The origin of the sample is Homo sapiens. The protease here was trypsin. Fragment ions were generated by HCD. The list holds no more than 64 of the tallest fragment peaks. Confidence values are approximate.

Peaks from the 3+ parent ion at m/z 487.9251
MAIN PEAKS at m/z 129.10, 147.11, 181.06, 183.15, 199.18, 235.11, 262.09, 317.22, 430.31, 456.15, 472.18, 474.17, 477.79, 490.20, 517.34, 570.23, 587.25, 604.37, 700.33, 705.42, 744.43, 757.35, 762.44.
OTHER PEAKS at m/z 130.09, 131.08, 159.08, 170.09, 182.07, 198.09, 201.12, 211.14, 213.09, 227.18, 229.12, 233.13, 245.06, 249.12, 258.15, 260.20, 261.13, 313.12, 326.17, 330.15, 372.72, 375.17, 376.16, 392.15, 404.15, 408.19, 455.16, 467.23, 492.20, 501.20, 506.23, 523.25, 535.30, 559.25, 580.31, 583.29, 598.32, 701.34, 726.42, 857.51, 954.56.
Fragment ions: 147.11 -> y1; 260.20 -> y2; 317.22 -> y3; 430.31 -> y4; 517.34 -> y5; 604.37 -> y6; 705.42 -> y7; 762.44 -> y8; 262.09 -> b2; 375.17 -> b3; 490.20 -> b4; 587.25 -> b5; 757.35 -> b7; 129.10 -> y1-H2O; 130.09 -> y1-NH3; 744.43 -> y8-H2O; 372.72 -> y8-H2O(2+); 857.51 -> y9-H2O; 954.56 -> y10-H2O; 477.79 -> y10-H2O(2+); 535.30 -> y11-H2O(2+); 198.09 -> b2-CH4SO; 245.06 -> b2-NH3; 472.18 -> b4-H2O; 523.25 -> b5-CH4SO; 570.23 -> b5-NH3; 559.25 -> a5; 131.08 -> int(GT-CO); 159.08 -> int(GT); 183.15 -> int(PL-CO); 201.12 -> int(SL); 211.14 -> int(PL); 213.09 -> int(DP); 229.12 -> int(ID); 233.13 -> int(M(+15.99)I-CO); 258.15 -> int(SLG); 261.13 -> int(M(+15.99)I); 326.17 -> int(IDP)
Assignment: NM(+15.99)IDPLGTSSLGLK
Confidence in the match: confident, 99%
Not ruled out: nothing close
Share of listed intensity explained: 79%
Cleavages seen: 12 of 13
Protein match: Sodium- and chloride-dependent glycine transporter 2 (SLC6A5, Q9Y345)
Location: 772-785
Protein's organism: Homo sapiens
Observed mass: 1460.753 Da
Residues whose order the peaks leave open: N1-M2